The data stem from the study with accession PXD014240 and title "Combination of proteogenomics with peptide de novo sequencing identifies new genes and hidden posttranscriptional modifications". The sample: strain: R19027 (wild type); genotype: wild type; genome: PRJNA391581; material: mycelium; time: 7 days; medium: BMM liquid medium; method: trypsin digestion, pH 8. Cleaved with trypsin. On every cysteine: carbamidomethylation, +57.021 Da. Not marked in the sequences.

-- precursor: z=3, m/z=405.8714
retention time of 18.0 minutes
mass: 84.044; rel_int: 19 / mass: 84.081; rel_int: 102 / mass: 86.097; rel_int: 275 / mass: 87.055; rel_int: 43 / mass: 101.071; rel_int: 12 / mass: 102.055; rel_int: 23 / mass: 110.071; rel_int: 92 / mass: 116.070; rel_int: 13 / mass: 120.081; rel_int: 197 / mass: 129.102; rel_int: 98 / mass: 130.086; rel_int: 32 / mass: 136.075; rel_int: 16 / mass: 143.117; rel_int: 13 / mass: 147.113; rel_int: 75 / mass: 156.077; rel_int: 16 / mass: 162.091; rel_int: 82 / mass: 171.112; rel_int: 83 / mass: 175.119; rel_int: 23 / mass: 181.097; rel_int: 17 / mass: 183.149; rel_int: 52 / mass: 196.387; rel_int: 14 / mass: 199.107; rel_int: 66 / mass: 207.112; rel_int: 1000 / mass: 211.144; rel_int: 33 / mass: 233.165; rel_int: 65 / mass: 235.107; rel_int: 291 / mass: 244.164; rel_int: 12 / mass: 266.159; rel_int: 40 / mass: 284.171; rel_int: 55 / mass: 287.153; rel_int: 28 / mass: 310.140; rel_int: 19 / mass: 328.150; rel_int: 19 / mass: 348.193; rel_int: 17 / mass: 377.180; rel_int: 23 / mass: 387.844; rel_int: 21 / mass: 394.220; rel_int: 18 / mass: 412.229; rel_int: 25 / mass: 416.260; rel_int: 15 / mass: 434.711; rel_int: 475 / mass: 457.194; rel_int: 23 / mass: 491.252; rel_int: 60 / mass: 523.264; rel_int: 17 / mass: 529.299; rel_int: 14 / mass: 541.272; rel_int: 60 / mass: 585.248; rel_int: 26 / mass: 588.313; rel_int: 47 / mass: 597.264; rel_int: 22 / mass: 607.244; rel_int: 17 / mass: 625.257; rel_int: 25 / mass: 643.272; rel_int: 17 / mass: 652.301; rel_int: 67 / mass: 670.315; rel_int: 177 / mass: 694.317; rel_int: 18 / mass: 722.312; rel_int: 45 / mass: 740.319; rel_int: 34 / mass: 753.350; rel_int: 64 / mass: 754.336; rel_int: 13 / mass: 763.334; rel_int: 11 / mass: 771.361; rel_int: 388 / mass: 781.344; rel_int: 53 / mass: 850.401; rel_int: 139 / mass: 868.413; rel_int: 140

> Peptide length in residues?
Its length is 10 residues.

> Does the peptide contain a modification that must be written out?
The answer is no.

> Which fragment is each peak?
147.11 y1 | 284.17 y2 | 412.23 y3 | 541.27 y4 | 670.32 y5 | 771.36 y6 | 868.41 y7 | 434.71 y7++ | 491.25 y8++ | 235.11 b2 | 348.19 b3 | 129.10 y1-H2O | 130.09 y1-NH3 | 266.16 y2-H2O | 394.22 y3-H2O | 523.26 y4-H2O | 652.30 y5-H2O | 753.35 y6-H2O | 754.34 y6-NH3 | 377.18 y6-H2O++ | 850.40 y7-H2O | 207.11 a2 | 171.11 int PT-CO | 181.10 int PT-H2O | 183.15 int LP-CO | 199.11 int PT | 211.14 int LP | 310.14 int PTE-H2O | 328.15 int PTE | 457.19 int PTEE | 585.25 int PTEEQ | 722.31 int PTEEQH | 84.04 E-H2O immonium | 84.08 K-NH3 immonium | 86.10 L/I immonium | 101.07 Q immonium | 102.06 E immonium | 110.07 H immonium | 120.08 F immonium

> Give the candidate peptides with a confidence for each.
1. SFLPTEEQHK (confident)

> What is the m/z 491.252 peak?
For m/z 491.252, the assignment is y8++: the last 8 residues (LPTEEQHK), charge 2+.

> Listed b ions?
b2 and b3.